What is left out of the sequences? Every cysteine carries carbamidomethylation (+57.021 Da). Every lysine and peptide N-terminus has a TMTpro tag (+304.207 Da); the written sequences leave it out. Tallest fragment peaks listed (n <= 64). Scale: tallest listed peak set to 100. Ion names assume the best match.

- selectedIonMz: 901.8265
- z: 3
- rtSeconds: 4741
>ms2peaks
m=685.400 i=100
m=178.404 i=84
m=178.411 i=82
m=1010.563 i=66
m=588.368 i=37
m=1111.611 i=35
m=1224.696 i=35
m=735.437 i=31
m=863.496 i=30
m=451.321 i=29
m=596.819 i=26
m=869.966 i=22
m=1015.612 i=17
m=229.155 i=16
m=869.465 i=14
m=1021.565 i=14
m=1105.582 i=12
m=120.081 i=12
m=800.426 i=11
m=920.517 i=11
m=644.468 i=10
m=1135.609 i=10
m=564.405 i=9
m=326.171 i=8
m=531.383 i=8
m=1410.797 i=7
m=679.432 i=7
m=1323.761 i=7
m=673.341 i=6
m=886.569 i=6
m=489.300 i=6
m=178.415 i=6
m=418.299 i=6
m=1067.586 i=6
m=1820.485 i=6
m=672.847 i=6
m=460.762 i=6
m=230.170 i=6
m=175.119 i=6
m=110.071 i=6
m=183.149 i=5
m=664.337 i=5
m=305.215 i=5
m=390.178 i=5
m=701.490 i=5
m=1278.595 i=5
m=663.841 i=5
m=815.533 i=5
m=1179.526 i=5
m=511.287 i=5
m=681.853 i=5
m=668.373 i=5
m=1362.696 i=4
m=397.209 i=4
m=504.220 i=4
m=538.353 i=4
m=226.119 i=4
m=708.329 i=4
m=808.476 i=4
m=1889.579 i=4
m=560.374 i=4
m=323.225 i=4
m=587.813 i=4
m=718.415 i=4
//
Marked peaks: 120.081 F immonium; 175.119 y1; 305.215 whole tag; 326.171 PLD internal; 489.300 b2; 511.287 PTAQL internal; 560.374 a3; 588.368 b3; 668.373 y6-NH3; 685.400 y6; 735.437 b4; 800.426 y7; 863.496 b5; 920.517 b6; 1010.563 y9; 1021.565 b7; 1111.611 y10; 1135.609 b8; 1224.696 y11; 1323.761 y12; 1362.696 b11-H2O; 1410.797 y13
Best candidate: PSVFQGTNGTSVITPLDPTAQLR
Probability correct: 99%
Chemical formula: C113[13C]7H196N30[15N]2O38 | Monoisotopic mass: 2702.4564 Da | Precursor mass error: +0.5 ppm | Share of listed intensity explained: 48% | Cleavages seen: 15 of 22 | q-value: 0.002 | Protein: Nuclear receptor corepressor 1 (NCOR1, O75376) | Position in protein: 1772-1794 | Organism: Homo sapiens | Observed mass: 2702.458 Da | Residues whose order the peaks leave open: P1-S2, G9-T10, P15-L16, P18-L22

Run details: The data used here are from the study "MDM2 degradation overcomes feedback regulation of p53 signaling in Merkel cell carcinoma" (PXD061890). Sample: Homo sapiens. Proteolysis: trypsin. Acquisition details: instrument Orbitrap Fusion Lumos, fragmentation HCD.